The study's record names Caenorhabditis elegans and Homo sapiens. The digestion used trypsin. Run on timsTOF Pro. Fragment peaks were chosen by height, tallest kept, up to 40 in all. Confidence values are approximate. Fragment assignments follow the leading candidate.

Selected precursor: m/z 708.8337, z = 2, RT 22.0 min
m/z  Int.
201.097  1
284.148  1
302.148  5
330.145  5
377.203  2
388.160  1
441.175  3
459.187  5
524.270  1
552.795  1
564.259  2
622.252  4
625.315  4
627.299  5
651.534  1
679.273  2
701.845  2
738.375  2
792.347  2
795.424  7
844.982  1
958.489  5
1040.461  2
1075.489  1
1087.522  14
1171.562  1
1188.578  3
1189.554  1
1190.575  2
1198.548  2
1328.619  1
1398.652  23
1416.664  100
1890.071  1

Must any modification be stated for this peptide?
Yes. To be listed: acetylation on the N-terminus.

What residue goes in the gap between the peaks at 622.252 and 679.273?
A residue mass of 57.021, that of glycine (G), matches the observed gap of 57.021.

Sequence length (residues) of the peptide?
The peptide has 11 residues.

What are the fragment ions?
1416.664  p
1087.522  y9
795.424  y7
958.489  y8
459.187  b3
302.148  a2
330.145  b2
625.315  y5
622.252  b4
1188.578  y10
441.175  b3-H2O
377.203  y3
679.273  b5
792.347  b6
1040.461  b8
524.270  y4
1171.562  y10-NH3

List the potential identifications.
(ac)-WTEYGLTFTEK (85%)

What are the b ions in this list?
b2, b3, b4, b5, b6 and b8.